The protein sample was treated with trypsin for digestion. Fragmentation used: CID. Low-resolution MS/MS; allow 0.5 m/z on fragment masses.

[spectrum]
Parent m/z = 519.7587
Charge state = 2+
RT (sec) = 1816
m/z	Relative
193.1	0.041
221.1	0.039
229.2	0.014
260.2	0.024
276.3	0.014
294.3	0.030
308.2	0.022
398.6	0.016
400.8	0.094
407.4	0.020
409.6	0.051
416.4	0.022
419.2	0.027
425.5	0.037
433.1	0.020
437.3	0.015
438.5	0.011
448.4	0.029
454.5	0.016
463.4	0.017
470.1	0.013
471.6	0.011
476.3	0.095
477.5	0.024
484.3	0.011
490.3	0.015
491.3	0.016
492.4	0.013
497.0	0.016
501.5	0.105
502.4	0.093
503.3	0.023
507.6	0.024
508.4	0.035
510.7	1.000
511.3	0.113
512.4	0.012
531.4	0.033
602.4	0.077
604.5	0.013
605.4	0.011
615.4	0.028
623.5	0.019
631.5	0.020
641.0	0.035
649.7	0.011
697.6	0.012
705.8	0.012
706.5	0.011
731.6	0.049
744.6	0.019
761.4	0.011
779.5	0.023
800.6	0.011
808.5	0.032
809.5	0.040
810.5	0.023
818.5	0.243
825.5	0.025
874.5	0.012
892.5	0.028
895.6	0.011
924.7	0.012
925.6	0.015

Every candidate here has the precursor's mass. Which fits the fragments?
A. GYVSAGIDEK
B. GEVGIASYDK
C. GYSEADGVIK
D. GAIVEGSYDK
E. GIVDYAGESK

Chosen: C (GYSEADGVIK).

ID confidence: 0.99
Peaks accounted for: 193.1 is a2; 221.1 is b2; 260.2 is y2; 308.2 is b3; 400.8 is y8-H2O^2; 416.4 is y4; 419.2 is b4-H2O; 508.4 is b5; 510.7 is prec-H2O^2; 531.4 is y5; 602.4 is y6; 731.6 is y7; 779.5 is b8; 818.5 is y8; 892.5 is b9